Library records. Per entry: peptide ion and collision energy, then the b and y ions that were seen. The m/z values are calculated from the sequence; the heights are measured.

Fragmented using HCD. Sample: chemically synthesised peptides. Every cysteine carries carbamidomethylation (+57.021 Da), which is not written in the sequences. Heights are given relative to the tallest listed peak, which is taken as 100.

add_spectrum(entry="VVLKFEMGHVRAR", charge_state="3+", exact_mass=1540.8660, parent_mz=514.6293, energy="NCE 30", data={175.119: (11, "y1"), 199.144: (32, "b2"), 246.156: (1, "y2"), 312.228: (3, "b3"), 348.207: (1, "y6++"), 413.727: (10, "y7++"), 478.248: (10, "y8++"), 551.782: (81, "y9++"), 615.830: (67, "y10++"), 672.372: (100, "y11++"), 721.906: (10, "y12++"), 826.446: (2, "y7")})

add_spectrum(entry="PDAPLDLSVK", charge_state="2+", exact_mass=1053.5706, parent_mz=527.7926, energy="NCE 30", data={147.113: (33, "y1"), 213.087: (100, "b2"), 246.181: (6, "y2"), 284.124: (62, "b3"), 333.213: (9, "y3"), 386.234: (16, "y7++"), 421.753: (5, "y8++"), 446.297: (16, "y4"), 494.261: (8, "b5"), 561.324: (11, "y5"), 609.288: (10, "b6"), 674.408: (12, "y6"), 722.372: (5, "b7"), 771.461: (87, "y7"), 809.404: (5, "b8"), 842.498: (56, "y8"), 957.525: (52, "y9")})

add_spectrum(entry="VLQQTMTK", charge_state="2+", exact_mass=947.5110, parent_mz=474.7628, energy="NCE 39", data={147.113: (100, "y1"), 213.160: (17, "b2"), 248.160: (72, "y2"), 379.201: (34, "y3"), 480.249: (41, "y4"), 608.307: (16, "y5"), 736.366: (15, "y6"), 849.450: (7, "y7")})

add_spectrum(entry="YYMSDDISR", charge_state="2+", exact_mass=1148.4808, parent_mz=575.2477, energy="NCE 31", data={175.119: (4, "y1"), 262.151: (3, "y2"), 327.134: (23, "b2"), 375.235: (12, "y3"), 412.184: (1, "y7++"), 458.174: (1, "b3"), 490.262: (12, "y4"), 493.716: (1, "y8++"), 545.206: (1, "b4"), 605.289: (8, "y5"), 692.321: (48, "y6"), 823.361: (100, "y7"), 986.425: (19, "y8")})

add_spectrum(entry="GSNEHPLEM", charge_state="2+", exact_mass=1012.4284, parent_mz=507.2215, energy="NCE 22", data={145.061: (14, "b2"), 150.058: (74, "y1"), 279.101: (13, "y2"), 368.175: (2, "b7++"), 388.146: (2, "b4"), 432.696: (25, "b8++"), 435.195: (10, "y7++"), 489.238: (16, "y4"), 525.205: (18, "b5"), 622.258: (2, "b6"), 626.297: (7, "y5"), 735.342: (38, "b7"), 755.339: (6, "y6"), 864.385: (100, "b8"), 869.382: (24, "y7")})

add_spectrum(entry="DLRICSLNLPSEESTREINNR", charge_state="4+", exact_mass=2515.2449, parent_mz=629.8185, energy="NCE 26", data={175.119: (1, "y1"), 229.118: (1, "b2"), 373.187: (2, "b6++"), 385.219: (1, "b3"), 429.729: (2, "b7++"), 477.899: (26, "y12+++"), 486.750: (10, "b8++"), 495.260: (1, "y8++"), 515.594: (2, "y13+++"), 543.292: (12, "b9++"), 559.781: (2, "y9++"), 624.302: (3, "y10++"), 667.818: (10, "y11++"), 716.345: (100, "y12++"), 745.366: (6, "b6"), 763.385: (1, "y19+++"), 772.887: (6, "y13++"), 829.908: (13, "y14++"), 858.450: (4, "b7"), 972.493: (14, "b8"), 1085.577: (4, "b9")})

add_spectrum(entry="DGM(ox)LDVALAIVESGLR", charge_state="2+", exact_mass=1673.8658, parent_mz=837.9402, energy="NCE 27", data={173.056: (2, "b2"), 175.119: (26, "y1"), 288.203: (7, "y2"), 320.091: (100, "b3"), 345.224: (12, "y3"), 432.257: (28, "y4"), 433.175: (20, "b4"), 548.202: (40, "b5"), 561.299: (31, "y5"), 647.271: (23, "b6"), 660.367: (59, "y6"), 718.308: (27, "b7"), 773.452: (52, "y7"), 831.392: (13, "b8"), 844.489: (77, "y8"), 902.429: (15, "b9"), 957.573: (54, "y9"), 1028.610: (86, "y10"), 1127.678: (24, "y11"), 1242.705: (20, "y12"), 1355.789: (5, "y13")})